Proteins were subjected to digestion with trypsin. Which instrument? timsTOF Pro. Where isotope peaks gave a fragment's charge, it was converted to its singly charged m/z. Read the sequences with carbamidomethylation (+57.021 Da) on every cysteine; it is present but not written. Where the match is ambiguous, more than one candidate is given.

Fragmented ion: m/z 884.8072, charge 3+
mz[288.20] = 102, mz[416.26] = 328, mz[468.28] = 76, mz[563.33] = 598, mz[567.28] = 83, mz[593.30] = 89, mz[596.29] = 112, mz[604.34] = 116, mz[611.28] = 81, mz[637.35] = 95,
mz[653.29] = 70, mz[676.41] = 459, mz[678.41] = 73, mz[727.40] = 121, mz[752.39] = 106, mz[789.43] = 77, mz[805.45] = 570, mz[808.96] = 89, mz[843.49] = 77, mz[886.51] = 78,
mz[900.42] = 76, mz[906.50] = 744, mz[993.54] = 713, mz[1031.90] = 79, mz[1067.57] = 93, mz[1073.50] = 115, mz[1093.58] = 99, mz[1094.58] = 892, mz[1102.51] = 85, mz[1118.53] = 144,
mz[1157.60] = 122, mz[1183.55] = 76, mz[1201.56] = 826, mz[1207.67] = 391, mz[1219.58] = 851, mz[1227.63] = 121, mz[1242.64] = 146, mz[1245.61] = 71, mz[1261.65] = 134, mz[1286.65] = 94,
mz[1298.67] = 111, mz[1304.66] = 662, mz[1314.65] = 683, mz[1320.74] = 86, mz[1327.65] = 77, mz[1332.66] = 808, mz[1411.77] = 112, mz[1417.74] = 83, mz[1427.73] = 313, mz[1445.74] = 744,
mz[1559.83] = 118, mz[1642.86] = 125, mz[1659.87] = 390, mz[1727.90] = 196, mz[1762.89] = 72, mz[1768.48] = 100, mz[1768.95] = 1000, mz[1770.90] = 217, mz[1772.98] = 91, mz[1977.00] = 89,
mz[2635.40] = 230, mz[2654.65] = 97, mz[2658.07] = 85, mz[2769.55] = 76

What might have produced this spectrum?
FASTM[+15.9949]VHTLNTILLTSTELFQLR (99%)

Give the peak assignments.
288.20: y2+
416.26: y3+
563.33: y4+
604.34: y10++
653.29: b6+
676.41: y5+
805.45: y6+
906.50: y7+
993.54: y8+
1094.58: y9+
1118.53: b10+
1201.56: b11-H2O+
1207.67: y10+
1219.58: b11+
1304.66: a12+
1314.65: b12-H2O+
1320.74: y11+
1332.66: b12+
1427.73: b13-H2O+
1445.74: b13+
1642.86: b15-NH3+
1659.87: b15+
1977.00: b18+

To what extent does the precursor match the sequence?
The deviation from the calculated m/z of 884.8070 is +0.2 ppm.

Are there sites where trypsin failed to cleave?
No, none.

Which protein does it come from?
Protein VAC14 homolog (Vac14, Q80WQ2), residues 581 to 603.

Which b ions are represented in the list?
b6, b10, b11, b12, b13, b15 and b18.